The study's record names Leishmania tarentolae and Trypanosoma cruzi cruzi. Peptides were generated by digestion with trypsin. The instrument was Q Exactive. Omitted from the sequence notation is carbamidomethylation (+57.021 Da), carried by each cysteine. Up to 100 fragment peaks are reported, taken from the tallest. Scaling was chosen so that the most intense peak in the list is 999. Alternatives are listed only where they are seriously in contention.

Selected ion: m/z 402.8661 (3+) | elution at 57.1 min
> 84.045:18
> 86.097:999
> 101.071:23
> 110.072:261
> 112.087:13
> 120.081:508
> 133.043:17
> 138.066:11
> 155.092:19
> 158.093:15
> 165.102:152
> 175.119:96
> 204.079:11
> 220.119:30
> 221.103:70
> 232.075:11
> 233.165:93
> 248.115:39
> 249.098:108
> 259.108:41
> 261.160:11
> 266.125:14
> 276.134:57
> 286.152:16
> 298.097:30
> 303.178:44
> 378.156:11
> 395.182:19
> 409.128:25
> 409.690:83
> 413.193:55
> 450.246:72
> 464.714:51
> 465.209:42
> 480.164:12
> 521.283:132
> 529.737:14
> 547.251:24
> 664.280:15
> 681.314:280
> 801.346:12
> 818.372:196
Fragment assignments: 84.045 (imm Q-NH3); 86.097 (imm L/I); 101.071 (imm Q); 110.072 (imm H); 112.087 (imm R-NH3); 120.081 (imm F); 133.043 (imm C(cam)); 158.093 (y1-NH3); 175.119 (y1); 204.079 (int(CA-CO)); 232.075 (int(CA)); 233.165 (a2); 261.160 (b2); 266.125 (int(QH)); 276.134 (int(FQ)); 286.152 (y2-NH3); 298.097 (int(HC)); 303.178 (y2); 409.690 (y6^2); 413.193 (int(FQH)); 450.246 (y3); 465.209 (y7-NH3^2); 521.283 (y4); 547.251 (y8^2); 681.314 (y5); 801.346 (y6-NH3); 818.372 (y6)
Rank 1: IFQHCAFQR (confidence 99%)
Elemental formula: C54H79N17O13S
Monoisotopic mass: 1205.5764 Da
Intensity explained: 84%
Backbone bonds with an ion: 8 of 8
Protein match: Uncharacterized protein (LtaPh_3007200, A0A640KLP6)
Position in protein: 124-132
Organism: Leishmania tarentolae
Neutral mass: 1205.576 Da